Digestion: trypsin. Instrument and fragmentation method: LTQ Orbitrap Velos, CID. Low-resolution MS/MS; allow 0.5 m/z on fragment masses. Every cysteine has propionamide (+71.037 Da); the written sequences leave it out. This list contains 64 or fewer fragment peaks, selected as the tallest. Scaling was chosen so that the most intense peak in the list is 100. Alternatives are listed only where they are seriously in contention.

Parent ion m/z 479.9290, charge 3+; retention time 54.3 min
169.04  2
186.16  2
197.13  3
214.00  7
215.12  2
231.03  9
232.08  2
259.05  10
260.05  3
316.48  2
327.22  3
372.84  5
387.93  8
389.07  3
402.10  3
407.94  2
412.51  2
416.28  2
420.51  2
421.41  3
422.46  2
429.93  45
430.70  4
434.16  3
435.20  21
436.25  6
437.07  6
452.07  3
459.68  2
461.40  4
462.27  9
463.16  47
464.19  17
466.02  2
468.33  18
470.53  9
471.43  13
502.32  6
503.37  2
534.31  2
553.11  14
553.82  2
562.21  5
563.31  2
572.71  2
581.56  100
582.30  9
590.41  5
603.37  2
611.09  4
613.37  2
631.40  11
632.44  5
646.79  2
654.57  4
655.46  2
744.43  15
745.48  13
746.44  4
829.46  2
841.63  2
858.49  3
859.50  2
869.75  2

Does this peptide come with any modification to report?
No modifications to list.

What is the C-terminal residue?
Lysine, written K.

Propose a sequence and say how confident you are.
1. EFGFVNLELNKK, probability 0.99

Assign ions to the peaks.
502.32  y4
631.40  y5
744.43  y6
372.84  y6^2+
858.49  y7
429.93  y7^2+
553.11  y9^2+
581.56  y10^2+
387.93  y10^3+
582.30  b10^2+
613.37  y5-18
470.53  y8-18^2+
259.05  b2-18
463.16  b4-18
562.21  b5-18
464.19  b4-18 13C
503.37  y4 13C
563.31  b5-18 13C
632.44  y5 13C
859.50  y7 13C

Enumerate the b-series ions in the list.
b10.

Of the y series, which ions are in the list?
y4, y5, y6, y7, y9 and y10.

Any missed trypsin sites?
1 missed, following K11.

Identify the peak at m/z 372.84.
That peak, m/z 372.84, is y6^2+: the last 6 residues (LELNKK), charge 2+.